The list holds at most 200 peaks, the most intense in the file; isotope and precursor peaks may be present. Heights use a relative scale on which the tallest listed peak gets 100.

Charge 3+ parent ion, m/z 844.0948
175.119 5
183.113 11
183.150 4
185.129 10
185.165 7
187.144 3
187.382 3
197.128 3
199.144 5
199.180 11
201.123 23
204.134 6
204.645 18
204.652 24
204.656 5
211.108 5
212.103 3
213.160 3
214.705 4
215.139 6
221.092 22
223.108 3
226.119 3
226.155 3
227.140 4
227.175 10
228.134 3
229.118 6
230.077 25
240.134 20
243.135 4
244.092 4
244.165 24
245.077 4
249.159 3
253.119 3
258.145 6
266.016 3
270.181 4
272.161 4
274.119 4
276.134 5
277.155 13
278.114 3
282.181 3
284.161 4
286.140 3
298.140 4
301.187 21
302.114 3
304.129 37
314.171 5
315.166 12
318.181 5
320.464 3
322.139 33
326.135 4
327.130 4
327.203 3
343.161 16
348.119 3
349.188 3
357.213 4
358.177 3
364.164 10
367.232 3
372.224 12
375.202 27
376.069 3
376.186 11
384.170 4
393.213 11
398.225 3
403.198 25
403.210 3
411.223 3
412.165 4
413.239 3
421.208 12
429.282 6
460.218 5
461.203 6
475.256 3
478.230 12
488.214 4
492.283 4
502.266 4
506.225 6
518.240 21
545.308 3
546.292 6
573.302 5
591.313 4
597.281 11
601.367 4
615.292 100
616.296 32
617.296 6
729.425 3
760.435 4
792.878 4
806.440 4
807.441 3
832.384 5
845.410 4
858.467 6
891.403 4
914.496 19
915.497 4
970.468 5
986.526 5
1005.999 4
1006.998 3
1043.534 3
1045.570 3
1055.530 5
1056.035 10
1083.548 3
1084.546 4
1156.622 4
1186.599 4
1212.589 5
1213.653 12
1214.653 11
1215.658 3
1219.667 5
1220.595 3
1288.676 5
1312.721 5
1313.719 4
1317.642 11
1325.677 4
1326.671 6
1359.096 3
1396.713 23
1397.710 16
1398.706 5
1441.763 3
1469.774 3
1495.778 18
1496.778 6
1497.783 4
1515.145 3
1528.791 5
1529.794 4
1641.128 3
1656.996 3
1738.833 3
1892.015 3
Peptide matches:
  YGTVVALEIPRPVEDFEPPGC(cam)GK, very high
Modified residues: carbamidomethylation on C21
Elemental formula: C114H176N28O35S
Monoisotopic mass: 2529.2574 Da
Precursor mass error: +2.1 ppm
Intensity explained: 33%
Bond coverage: 11 of 22
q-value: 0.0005
Interpreted peaks: 615.292 y6+; 304.129 b3-H2O+; 322.139 b3+; 616.296 y6+ iso1; 403.198 b4-H2O+; 221.092 b2+; 518.240 y5+; 240.134 internal-GTV-H2O; 421.208 b4+; 393.213 a4+; 364.164 y3+; 204.134 y2+; 617.296 y6+ iso2; 258.145 internal-GTV; 573.302 b6-H2O+; 314.171 internal-ALE; 357.213 internal-GTVV; 270.181 internal-VVA; 891.403 y8+; 502.266 b5-H2O+; 792.878 y14++; 591.313 b6+; 1005.999 y18++; 412.165 internal-PPGC(cam); 413.239 internal-VALE

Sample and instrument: Digestion was done with trypsin. MS used: Q Exactive.